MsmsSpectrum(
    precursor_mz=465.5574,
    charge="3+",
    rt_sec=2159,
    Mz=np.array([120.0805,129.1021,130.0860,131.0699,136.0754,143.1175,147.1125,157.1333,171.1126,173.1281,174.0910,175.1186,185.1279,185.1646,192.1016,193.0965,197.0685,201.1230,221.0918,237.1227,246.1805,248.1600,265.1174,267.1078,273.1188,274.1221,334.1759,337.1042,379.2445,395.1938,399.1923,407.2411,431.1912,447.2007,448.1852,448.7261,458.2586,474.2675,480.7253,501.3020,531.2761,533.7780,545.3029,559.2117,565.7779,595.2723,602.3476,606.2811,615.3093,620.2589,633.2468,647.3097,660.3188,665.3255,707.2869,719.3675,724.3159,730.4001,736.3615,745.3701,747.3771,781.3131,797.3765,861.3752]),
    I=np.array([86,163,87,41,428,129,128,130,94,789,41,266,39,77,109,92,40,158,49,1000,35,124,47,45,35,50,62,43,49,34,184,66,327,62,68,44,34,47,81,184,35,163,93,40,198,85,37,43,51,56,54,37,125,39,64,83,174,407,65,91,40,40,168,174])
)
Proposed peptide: TYGLVHEEAM(ox)TK (99%)
Mods: oxidation on M10; Mass error: -3.1 ppm; Matched intensity: 51%; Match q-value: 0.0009
Fragment matches: {"129.10": "y1-H2O", "130.09": "y1-NH3", "136.08": "Imm-Y", "147.11": "y1", "237.12": "a2", "248.16": "y2", "265.12": "b2", "334.18": "int(YGL)", "395.19": "y3", "399.19": "y7-CH4SO²⁺", "407.24": "int(GLVH)", "431.19": "y7²⁺", "448.73": "y8-CH4SO²⁺", "480.73": "y8²⁺", "531.28": "y5-CH4SO", "533.78": "y10-CH4SO²⁺", "565.78": "y10²⁺", "595.27": "y5", "615.31": "y11-CH4SO²⁺", "647.31": "y11²⁺", "660.32": "y6-CH4SO", "707.29": "y6-NH3", "724.32": "y6", "797.38": "y7-CH4SO", "861.38": "y7"}

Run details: The sample was sourced from Marchantia polymorpha. Protein cleavage by trypsin. Acquisition: HCD on Orbitrap Exploris 480.